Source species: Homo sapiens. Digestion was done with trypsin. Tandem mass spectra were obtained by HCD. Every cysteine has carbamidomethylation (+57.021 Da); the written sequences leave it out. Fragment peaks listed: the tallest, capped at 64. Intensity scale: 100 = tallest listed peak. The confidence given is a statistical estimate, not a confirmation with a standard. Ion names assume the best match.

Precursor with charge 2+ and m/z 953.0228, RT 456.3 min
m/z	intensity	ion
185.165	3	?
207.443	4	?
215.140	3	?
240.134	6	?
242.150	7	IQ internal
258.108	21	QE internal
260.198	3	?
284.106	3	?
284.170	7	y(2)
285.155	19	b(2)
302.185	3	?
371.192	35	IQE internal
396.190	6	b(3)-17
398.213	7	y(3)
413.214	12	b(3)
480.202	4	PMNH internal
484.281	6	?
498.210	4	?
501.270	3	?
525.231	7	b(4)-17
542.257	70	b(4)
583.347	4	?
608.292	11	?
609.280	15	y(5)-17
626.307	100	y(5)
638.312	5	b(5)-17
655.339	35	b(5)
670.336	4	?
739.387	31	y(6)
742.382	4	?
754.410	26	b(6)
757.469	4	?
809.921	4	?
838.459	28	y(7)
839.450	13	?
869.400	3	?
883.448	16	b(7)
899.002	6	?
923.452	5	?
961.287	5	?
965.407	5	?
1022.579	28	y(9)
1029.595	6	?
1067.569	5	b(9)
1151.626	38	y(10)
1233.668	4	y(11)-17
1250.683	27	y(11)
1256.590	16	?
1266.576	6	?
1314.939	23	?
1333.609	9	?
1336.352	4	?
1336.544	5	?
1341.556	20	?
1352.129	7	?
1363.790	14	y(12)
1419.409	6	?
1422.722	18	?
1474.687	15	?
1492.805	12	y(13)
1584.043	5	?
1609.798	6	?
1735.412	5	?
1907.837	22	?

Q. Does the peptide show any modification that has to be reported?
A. Yes. To report: carbamylation on the N-terminus.

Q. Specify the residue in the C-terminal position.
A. Lysine [K].

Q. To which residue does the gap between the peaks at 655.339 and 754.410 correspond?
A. Gap: 99.071 | Match: valine (V) | Residue mass: 99.068

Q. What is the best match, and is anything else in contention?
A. [+43.0058]-QIQELVEAIVLPMNHK
Certainty: 99%
Lower-ranked matches: none found

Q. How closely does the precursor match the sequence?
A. With a calculated m/z of 953.0168, the error comes to +6.3 ppm.

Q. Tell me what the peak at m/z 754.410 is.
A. m/z 754.410: b(6), the first 6 residues (QIQELV), charge 1+.